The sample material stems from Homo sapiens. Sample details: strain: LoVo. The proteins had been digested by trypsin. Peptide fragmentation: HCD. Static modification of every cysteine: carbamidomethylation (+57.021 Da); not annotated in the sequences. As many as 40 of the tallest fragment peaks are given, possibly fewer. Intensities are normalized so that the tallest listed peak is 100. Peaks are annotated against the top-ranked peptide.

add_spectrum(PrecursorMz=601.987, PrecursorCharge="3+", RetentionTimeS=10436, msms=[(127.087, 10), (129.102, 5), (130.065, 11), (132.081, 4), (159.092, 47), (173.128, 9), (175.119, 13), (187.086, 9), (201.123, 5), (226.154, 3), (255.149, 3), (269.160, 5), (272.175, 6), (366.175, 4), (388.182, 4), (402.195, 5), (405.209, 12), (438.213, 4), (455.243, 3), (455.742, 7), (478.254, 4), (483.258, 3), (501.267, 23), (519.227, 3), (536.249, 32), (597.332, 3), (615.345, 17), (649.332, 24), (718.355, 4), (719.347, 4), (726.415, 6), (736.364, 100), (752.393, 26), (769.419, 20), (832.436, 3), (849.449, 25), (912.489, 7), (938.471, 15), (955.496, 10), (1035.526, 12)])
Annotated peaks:
175.119,y1
405.209,y3
536.249,y4
649.332,y5
736.364,y6
849.449,y7
1035.526,y8
402.195,b4
501.267,b5
769.419,b7
955.496,b8
478.254,b8 2+
388.182,y3-NH3
519.227,y4-NH3
718.355,y6-H2O
269.160,b3-H2O
483.258,b5-H2O
752.393,b7-NH3
938.471,b8-NH3
173.128,int(IS-CO)
201.123,int(IS)
159.092,W immonium
Leading candidate: KGTDVPK[+43.0058]WISIMTER
Match probability: 99%
Molecular formula: C79H130N22O24S | Calculated mass: 1802.9349 Da | Matched intensity: 79% | Backbone bonds with an ion: 9 of 14